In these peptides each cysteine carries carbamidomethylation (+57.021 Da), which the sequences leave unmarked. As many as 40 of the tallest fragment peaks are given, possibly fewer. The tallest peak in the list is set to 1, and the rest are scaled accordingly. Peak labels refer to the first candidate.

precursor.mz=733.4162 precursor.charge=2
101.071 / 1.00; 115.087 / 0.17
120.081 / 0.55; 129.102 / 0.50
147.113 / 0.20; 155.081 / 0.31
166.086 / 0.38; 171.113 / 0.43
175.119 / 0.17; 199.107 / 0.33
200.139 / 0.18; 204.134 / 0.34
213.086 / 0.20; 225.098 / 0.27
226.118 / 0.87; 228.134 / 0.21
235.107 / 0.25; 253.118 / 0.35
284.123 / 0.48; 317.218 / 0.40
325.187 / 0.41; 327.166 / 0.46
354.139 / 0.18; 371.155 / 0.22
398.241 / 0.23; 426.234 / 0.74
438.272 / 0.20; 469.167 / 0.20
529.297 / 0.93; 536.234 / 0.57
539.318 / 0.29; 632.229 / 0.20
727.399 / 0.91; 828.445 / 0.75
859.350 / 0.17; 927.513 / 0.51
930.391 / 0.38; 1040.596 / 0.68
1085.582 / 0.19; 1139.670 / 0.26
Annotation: immonium Q at 101.071 | y(1)-H2O at 129.102 | y(1) at 147.113 | a(2) at 171.113 | b(2) at 199.107 | QV-CO internal at 200.139 | y(2) at 204.134 | PD internal at 213.086 | PQ internal at 226.118 | QV internal at 228.134 | y(3) at 317.218 | PQV internal at 325.187 | b(3) at 327.166 | a(4) at 398.241 | b(4) at 426.234 | PQVL internal at 438.272 | y(5) at 529.297 | b(5) at 539.318 | y(7) at 727.399 | y(8) at 828.445 | y(9) at 927.513 | y(10) at 1040.596 | y(11) at 1139.670
Shortlist:
  TPQVLVTPTPDLGK, probability 0.99
Modified residues: none
Elemental formula: C66H112N16O21
Calculated monoisotopic mass: 1464.8188 Da
Mass error: -0.6 ppm
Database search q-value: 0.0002
Observed mass: 1464.818 Da
Stretches of unproven order: T1-P2, P8-T9, P10-D11

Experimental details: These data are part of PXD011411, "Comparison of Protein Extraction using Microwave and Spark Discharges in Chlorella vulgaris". Organism of origin: Chlorella vulgaris. Experimental condition: material: whole cells; treatment: spark discharge; extract: pellet; time: directly processed. The peptides result from digestion with trypsin. The spectra come from Q Exactive, and fragmentation was by HCD.